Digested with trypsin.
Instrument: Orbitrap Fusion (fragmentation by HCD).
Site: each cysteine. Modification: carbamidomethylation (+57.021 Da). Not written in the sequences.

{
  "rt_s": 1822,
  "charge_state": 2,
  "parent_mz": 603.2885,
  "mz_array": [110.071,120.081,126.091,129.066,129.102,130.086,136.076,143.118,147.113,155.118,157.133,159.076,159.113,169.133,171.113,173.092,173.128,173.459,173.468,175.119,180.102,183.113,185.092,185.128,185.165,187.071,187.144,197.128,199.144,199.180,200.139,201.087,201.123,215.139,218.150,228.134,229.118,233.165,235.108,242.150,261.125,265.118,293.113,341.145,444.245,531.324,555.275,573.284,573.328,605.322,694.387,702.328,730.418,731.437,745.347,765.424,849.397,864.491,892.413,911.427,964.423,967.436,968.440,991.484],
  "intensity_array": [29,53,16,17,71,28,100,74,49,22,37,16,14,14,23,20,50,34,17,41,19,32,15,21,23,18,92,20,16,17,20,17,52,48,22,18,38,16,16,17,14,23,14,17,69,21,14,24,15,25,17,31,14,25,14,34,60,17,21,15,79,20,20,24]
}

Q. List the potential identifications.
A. GAIDFEEPEAK (confident)

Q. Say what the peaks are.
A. 147.113 y1 | 218.150 y2 | 444.245 y4 | 573.284 y5 | 702.328 y6 | 849.397 y7 | 964.423 y8 | 129.066 b2 | 242.150 b3 | 129.102 y1-H2O | 130.086 y1-NH3 | 200.139 y2-H2O | 201.123 y2-NH3 | 555.275 y5-H2O | 120.081 imm(F)

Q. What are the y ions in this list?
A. y1, y2, y4, y5, y6, y7 and y8.

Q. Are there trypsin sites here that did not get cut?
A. Zero missed sites.

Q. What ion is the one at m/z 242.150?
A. Ion: b3. m/z: 242.150. Corresponds to the first 3 residues (GAI), charge 1+.

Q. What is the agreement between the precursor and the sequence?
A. Using the theoretical m/z of 603.2879, one obtains an error of +1.0 ppm.